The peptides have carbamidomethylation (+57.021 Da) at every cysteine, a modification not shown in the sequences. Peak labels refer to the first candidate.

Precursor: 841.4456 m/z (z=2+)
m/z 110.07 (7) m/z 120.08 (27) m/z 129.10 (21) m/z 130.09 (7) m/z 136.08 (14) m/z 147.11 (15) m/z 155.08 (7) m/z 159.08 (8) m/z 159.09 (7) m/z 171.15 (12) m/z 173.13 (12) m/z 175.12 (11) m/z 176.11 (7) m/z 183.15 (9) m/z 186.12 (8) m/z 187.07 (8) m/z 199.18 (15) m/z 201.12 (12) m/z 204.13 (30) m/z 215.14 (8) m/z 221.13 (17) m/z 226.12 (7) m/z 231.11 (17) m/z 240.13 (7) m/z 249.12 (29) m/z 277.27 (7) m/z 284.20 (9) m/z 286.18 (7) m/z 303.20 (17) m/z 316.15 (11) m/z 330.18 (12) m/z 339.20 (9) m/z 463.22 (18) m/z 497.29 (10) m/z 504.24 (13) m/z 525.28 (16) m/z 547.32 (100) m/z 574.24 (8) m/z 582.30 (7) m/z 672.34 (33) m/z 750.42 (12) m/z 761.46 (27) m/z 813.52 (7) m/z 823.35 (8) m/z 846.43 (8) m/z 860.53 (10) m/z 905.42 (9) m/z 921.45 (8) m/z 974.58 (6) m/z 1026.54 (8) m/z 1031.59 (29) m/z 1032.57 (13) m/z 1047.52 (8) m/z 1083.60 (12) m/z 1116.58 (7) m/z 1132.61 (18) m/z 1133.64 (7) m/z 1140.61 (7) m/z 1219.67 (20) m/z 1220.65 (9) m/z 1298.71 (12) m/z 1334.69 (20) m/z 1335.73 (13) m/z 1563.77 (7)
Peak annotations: 147.11 is y1+; 204.13 is y2+; 303.20 is y3+; 547.32 is y5+; 761.46 is y7+; 860.53 is y8+; 974.58 is y9+; 1031.59 is y10+; 1219.67 is y12+; 1334.69 is y13+; 249.12 is b2+; 463.22 is b4+; 921.45 is b9+; 129.10 is y1-H2O+; 130.09 is y1-NH3+; 186.12 is y2-H2O+; 286.18 is y3-NH3+; 231.11 is b2-H2O+; 330.18 is b3-H2O+; 221.13 is a2+; 159.08 is TG internal; 173.13 is TV-CO internal; 201.12 is TV internal; 215.14 is TL internal; 316.15 is TVD internal; 120.08 is imm(F)
Proposed peptides:
1. FTVDSTGNVTLPFVGK	high, 99%
Modifications: none
Chemical formula: C77H120N18O24
Error: +2.6 ppm
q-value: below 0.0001
Precursor neutral mass: 1680.877 Da

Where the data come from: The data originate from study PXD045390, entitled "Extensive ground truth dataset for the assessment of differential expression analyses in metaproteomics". The digestion used trypsin. The mass spectrometer used was Orbitrap Exploris 480, with HCD as the fragmentation method.